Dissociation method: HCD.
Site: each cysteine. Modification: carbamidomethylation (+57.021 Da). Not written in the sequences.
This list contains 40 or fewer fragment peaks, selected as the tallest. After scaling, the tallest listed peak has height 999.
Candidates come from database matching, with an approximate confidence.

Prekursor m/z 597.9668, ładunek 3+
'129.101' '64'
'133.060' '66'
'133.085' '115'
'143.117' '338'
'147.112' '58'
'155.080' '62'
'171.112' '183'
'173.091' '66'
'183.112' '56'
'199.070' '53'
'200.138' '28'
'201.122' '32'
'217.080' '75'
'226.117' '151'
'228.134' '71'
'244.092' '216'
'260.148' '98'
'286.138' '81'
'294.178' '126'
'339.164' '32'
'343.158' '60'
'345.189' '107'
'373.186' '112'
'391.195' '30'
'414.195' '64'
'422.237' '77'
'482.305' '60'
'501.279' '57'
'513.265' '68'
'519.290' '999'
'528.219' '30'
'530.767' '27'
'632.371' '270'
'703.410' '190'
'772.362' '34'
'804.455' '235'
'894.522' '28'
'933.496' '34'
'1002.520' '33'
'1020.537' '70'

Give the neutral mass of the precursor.
A neutral mass of 1790.879 Da follows from (m/z − 1.00728) × 3.

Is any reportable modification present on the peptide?
The answer is no.

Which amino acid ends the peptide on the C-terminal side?
Residue: lysine (K).

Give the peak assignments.
y1 +K	147.112
y2 +F	294.178
y3++ +A	183.112
y4 +G	422.237
y5 +P	519.290
y5++	260.148
y6 +L	632.371
y7 +A	703.410
y8 +T	804.455
y9 +E	933.496
y10 +S	1020.537
b2 +GL	171.112
b3 +D	286.138
b4 +Q	414.195
b5 +V	513.265
b8 +AGM	772.362
y1-H2O	129.101
y10-H2O	1002.520
a2	143.117
int. PG	155.080
int. TA	173.091
int. SE-H2O	199.070
int. QV-CO	200.138
int. SE	217.080
int. PGA	226.117
int. QV	228.134
int. DQ	244.092
int. DQV	343.158
int. PGAF	373.186

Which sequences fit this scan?
GLDQVAGMSETALPGAFK
How sure: 99%

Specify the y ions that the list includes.
y1, y2, y3, y4, y5, y6, y7, y8, y9 and y10.

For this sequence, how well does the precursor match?
From the calculated m/z, 597.9697, an error of -4.9 ppm follows.

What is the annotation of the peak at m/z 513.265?
You are looking at b5 at m/z 513.265, which corresponds to the first 5 residues (GLDQV), charge 1+.